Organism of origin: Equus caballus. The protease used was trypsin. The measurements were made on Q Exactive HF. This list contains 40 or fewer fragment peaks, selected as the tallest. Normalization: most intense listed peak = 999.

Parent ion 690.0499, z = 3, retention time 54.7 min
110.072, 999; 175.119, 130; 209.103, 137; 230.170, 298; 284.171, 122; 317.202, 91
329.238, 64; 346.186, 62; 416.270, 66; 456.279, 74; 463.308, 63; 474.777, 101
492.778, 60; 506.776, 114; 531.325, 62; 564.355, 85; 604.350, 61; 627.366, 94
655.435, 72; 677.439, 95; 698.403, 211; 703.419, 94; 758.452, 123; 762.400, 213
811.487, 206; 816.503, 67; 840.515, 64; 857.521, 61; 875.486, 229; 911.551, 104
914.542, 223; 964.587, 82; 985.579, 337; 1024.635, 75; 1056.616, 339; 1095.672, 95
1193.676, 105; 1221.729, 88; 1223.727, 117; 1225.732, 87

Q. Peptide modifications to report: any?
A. Yes, the peptide has a TMT 6/10/11-plex tag on the N-terminus and oxidation on M2.

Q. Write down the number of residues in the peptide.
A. It has 18 residues.

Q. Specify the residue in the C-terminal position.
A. Arginine [R].

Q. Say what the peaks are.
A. Imm-H = 110.072 | y1 = 175.119 | int(HA) = 209.103 | cleaved tag = 230.170 | b1 = 317.202 | b7++ = 506.776 | y5 = 531.325 | b4-CH4SO = 627.366 | b5-CH4SO = 698.403 | y7 = 758.452 | b5 = 762.400 | b6-CH4SO = 811.487 | y8 = 857.521 | b6 = 875.486 | y9 = 914.542 | y10 = 985.579 | y11 = 1056.616 | y12 = 1193.676

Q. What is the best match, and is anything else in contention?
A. [TMT6plex]-SM[Oxidation]VQALHAAGVQVVAVSR
Estimated probability: 0.98

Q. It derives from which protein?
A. L-xylulose reductase (DCXR, F6ZAZ2), residues 22 to 39.

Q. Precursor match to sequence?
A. That is an error of -8.8 ppm, since the calculated m/z is 690.0560.

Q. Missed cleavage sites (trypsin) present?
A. No.